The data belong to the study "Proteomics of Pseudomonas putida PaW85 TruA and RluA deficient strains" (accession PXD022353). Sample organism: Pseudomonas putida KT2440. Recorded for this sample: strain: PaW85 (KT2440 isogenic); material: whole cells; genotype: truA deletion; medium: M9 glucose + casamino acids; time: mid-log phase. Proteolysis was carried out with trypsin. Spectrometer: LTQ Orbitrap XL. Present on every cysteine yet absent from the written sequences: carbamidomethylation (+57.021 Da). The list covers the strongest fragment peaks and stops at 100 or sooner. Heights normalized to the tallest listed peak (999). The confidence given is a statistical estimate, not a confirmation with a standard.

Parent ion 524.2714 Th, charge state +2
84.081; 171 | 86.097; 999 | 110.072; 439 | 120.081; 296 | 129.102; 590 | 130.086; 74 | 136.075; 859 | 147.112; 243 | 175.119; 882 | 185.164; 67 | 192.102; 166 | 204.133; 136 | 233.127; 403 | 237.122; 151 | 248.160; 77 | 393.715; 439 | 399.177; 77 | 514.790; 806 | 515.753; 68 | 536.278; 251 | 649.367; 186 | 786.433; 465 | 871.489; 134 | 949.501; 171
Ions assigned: 147.112 is y1 +K; 204.133 is y2 +G; 536.278 is y5 +FGQ; 649.367 is y6 +L; 786.433 is y7 +H; 393.715 is y7++; 399.177 is b3 +FNH; 129.102 is y1-H2O; 130.086 is y1-NH3; 515.753 is prec-NH3++; 84.081 is immonium K-NH3; 86.097 is immonium L/I; 110.072 is immonium H; 120.081 is immonium F
Candidate: FNHLFGQGK, probability 0.99
Mods: none
Elemental formula: C49H70N14O12
Share of listed intensity explained: 54%
Backbone bonds with an ion: 5 of 8
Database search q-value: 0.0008
Taxon: Pseudomonas putida
Observed mass: 1046.528 Da